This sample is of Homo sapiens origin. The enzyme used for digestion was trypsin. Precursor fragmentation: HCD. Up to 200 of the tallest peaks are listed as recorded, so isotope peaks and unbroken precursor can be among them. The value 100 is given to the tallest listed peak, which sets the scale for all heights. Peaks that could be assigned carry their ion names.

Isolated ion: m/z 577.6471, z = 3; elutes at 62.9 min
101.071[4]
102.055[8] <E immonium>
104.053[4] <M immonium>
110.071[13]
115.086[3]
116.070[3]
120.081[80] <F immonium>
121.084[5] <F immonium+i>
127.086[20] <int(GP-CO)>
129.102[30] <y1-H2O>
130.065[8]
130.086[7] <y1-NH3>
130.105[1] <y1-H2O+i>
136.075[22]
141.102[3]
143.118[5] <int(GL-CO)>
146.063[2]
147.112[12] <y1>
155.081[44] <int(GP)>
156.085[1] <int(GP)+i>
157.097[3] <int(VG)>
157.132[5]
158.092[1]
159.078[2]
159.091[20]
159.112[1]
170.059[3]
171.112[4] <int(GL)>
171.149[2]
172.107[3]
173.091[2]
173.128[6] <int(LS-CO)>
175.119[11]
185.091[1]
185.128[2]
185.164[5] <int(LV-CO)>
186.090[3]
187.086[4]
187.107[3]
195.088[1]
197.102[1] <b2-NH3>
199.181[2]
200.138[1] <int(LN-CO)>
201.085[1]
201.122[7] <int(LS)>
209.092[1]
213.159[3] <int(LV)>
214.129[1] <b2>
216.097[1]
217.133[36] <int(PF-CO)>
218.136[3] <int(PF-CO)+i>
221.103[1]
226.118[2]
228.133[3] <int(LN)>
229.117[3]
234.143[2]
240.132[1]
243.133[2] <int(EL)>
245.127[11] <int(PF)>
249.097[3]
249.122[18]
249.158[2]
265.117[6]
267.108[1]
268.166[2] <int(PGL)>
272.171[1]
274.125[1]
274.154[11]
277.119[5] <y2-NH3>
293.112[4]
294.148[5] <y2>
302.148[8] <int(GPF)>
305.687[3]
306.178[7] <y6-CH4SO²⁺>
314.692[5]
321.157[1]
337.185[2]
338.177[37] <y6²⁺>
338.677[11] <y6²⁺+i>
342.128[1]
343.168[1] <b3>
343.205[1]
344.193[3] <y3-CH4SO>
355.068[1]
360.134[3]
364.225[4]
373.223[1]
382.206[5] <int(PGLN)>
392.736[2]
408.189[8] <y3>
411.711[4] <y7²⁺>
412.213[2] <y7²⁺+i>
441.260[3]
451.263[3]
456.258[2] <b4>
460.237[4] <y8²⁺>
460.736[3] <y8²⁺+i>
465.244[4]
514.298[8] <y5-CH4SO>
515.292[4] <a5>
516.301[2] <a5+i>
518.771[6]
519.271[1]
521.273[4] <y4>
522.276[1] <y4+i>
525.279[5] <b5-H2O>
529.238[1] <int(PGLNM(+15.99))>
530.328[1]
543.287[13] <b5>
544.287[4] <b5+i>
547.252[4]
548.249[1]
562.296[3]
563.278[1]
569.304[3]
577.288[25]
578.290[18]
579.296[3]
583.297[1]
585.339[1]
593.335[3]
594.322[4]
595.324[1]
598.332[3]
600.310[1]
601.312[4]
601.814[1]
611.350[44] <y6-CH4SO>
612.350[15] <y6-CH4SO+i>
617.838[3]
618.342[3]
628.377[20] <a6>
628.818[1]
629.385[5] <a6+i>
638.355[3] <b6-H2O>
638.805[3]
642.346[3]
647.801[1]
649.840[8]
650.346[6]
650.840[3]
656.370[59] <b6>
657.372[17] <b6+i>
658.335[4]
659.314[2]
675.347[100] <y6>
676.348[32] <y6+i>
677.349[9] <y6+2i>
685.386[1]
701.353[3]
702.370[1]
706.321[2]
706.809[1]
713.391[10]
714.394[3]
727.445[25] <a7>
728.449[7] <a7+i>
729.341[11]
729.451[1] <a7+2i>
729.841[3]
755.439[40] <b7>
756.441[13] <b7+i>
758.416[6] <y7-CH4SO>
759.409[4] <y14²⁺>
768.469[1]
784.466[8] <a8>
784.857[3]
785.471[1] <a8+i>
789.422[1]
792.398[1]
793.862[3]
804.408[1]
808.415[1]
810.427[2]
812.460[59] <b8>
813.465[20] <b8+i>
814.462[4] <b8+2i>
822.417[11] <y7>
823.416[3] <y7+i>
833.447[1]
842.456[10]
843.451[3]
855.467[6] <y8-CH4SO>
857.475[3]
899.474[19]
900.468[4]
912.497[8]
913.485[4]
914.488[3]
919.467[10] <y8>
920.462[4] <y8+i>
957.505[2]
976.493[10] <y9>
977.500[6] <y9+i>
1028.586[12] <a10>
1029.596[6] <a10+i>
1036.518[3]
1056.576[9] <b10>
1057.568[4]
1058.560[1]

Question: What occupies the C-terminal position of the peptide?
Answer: Lysine (K)

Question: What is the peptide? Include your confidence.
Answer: GRELSLVGPFPGLNM(+15.99)K (99%)
Another precursor seems to contribute: FEYEEHGPFFLYR (3+, m/z 578.60): y1 175.119, y3 451.263, y4 598.332, y6 842.456, y7 899.474